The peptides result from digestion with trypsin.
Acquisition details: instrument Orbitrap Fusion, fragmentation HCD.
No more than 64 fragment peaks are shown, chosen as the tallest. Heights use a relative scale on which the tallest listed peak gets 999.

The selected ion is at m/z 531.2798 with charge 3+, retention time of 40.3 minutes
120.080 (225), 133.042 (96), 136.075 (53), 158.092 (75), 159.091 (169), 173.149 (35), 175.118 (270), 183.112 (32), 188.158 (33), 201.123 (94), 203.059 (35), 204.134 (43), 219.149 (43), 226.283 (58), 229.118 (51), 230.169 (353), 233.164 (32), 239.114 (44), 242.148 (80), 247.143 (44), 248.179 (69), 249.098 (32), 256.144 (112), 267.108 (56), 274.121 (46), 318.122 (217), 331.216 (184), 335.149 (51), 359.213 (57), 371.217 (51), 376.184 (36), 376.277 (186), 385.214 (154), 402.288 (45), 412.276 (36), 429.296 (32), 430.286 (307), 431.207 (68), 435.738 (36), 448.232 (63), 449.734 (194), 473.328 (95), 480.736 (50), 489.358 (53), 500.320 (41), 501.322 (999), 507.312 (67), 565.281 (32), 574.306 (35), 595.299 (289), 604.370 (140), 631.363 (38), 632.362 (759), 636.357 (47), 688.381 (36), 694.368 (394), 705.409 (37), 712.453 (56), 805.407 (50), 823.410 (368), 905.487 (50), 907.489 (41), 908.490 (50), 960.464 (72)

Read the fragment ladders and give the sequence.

The precursor is at m/z 531.2798, its charge is 3+, and its neutral mass is 1590.818 Da.

y ladder, read from the C-terminal end, beginning with water plus a proton (19.018):
y1 175.118: +156.100 = R
y2 335.149: +160.031 = C(+57.02)
y3 448.232: +113.083 = L/I
y4 595.299: +147.067 = F
y5 694.368: +99.069 = V
y6 823.410: +129.042 = E
y7 960.464: +137.054 = H
Mass difference, last y ion to MH+: 631.36 = a stretch of undetermined residues

b series | from N-terminus | start H+ (1.007):
b1 331.216: +330.209 = T with the terminal +229.16
b2 430.286: +99.070 = V
b3 501.322: +71.036 = A
b4 632.362: +131.040 = M

Matched to (tmt)-TVAMHEVFLC(cam)R, 1590.821 Da calc. Caveat: nothing in these steps tells L from I.

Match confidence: 99%
Fragment assignments: y1 +R = 175.118; y2 +C(cam) = 335.149; y3 +L = 448.232; y4 +F = 595.299; y5 +V = 694.368; y6 +E = 823.410; y7 +H = 960.464; y7^2 = 480.736; b1 +(tmt)-T = 331.216; b2 +V = 430.286; b3 +A = 501.322; b4 +M = 632.362; b5^2 +H = 385.214; b6^2 +E = 449.734; y1-NH3 = 158.092; y2-NH3 = 318.122; y3-NH3 = 431.207; y6-H2O = 805.407; b2-H2O = 412.276; a2 = 402.288; a3 = 473.328; a4 = 604.370; int EV-CO = 201.123; int VF-CO = 219.149; int EV = 229.118; int HE-CO = 239.114; int VF = 247.143; int HE-H2O = 249.098; int HE = 267.108; int LC(cam) = 274.121; int EVF = 376.184; immonium F = 120.080; immonium C(cam) = 133.042; intact tag = 230.169